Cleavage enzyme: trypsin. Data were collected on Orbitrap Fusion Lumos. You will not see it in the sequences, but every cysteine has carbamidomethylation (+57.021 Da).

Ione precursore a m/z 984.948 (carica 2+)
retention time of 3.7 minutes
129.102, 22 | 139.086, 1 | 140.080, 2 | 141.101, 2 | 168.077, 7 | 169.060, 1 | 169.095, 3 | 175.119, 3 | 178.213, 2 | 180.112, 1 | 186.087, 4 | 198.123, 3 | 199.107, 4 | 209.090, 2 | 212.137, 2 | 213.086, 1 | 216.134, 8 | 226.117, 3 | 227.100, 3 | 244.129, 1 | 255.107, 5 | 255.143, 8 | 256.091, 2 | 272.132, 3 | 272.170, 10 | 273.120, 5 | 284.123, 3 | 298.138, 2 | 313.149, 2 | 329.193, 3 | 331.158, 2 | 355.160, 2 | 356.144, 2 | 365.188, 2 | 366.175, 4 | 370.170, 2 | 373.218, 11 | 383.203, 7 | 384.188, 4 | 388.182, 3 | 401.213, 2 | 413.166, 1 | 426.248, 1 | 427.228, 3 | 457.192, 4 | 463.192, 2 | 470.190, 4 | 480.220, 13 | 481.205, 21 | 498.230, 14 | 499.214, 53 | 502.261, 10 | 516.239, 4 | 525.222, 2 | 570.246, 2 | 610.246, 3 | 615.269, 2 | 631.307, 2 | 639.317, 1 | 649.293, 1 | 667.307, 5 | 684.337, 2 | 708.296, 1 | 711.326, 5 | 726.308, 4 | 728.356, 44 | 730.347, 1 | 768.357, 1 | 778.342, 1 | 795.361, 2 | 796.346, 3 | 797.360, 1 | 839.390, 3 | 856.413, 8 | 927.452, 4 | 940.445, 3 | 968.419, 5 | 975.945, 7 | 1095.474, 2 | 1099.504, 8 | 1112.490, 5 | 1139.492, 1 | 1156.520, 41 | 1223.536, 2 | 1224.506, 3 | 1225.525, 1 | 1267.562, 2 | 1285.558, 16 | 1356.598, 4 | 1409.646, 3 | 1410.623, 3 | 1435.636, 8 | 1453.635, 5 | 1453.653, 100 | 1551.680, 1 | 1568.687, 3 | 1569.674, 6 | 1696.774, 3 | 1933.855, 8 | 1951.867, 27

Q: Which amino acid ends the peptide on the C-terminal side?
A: That is arginine (R).

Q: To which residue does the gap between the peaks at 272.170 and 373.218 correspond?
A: The separation is 101.048, consistent with threonine (T) at residue mass 101.048.

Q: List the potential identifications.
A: QGSKDPAEGDGAQPEETPR, near certain, 99%

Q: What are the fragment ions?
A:
141.101: int(PA-CO)
168.077: b2-H2O+
169.060: b2-NH3+
169.095: int(PA)
175.119: y1+
186.087: b2+
198.123: int(QP-CO)
199.107: int(TP)
209.090: int(PE-H2O)
213.086: int(DP)
216.134: int(SK)
226.117: int(QP)
227.100: int(PE)
244.129: int(KD)
255.107: b3-H2O+
255.143: y2-NH3+
256.091: b3-NH3+
272.170: y2+
273.120: b3+
284.123: int(DPA)
298.138: int(PAE)
313.149: int(SKD-H2O)
331.158: int(SKD)
355.160: int(QPE)
356.144: int(PEE)
373.218: y3+
383.203: b4-H2O+
384.188: b4-NH3+
388.182: int(GSKD)
401.213: b4+
413.166: int(DPAE)
457.192: int(PEET)
470.190: int(PAEGD)
498.230: b5-H2O+
499.214: b5-NH3+
502.261: y4+
516.239: b5+
570.246: y11-NH3++
631.307: y5+
667.307: b7-NH3+
684.337: b7+
711.326: y6-NH3+
728.356: y6+
795.361: b8-H2O+
796.346: b8-NH3+
839.390: y7-NH3+
856.413: y7+
927.452: y8+
975.945: precursor-H2O++
1095.474: b12-H2O+
1099.504: y10+
1139.492: y11-NH3+
1156.520: y11+
1223.536: b13-H2O+
1224.506: b13-NH3+
1267.562: y12-H2O+
1285.558: y12+
1356.598: y13+
1435.636: y14-H2O+
1453.653: y14+
1568.687: y15+
1696.774: y16+

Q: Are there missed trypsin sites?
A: Missed after K4; count 1.

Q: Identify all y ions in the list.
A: y1, y2, y3, y4, y5, y6, y7, y8, y10, y11, y12, y13, y14, y15 and y16.

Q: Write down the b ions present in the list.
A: b2, b3, b4, b5 and b7.

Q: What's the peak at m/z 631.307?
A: m/z 631.307 is y5+: the last 5 residues (EETPR), charge 1+.